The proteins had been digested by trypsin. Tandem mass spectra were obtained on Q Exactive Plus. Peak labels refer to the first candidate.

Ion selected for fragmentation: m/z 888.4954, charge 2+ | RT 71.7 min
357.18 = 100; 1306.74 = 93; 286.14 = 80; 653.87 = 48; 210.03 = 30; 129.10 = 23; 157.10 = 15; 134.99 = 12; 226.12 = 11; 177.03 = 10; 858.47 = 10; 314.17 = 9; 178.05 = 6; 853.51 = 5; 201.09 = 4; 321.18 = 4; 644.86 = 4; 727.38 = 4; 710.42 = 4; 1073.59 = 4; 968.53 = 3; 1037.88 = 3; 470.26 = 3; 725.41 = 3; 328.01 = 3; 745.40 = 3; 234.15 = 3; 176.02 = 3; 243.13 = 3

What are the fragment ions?
234.15 [y2 +SK]; 321.18 [y3 +S]; 725.41 [y6 +YLK]; 853.51 [y7 +K]; 968.53 [y8 +D]; 1306.74 [y11 +PQI]; 653.87 [y11(2+)]; 710.42 [y12(2+) +I]; 157.10 [b1 +[+43.0058]-I]; 286.14 [b2 +E]; 357.18 [b3 +A]; 470.26 [b4 +I]; 644.86 [y11-H2O(2+)]; 129.10 [a1]; 201.09 [internal-EA]; 226.12 [internal-PQ]; 314.17 [internal-EAI]

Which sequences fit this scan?
[+43.0058]-IEAIPQIDKYLKSSK (0.85)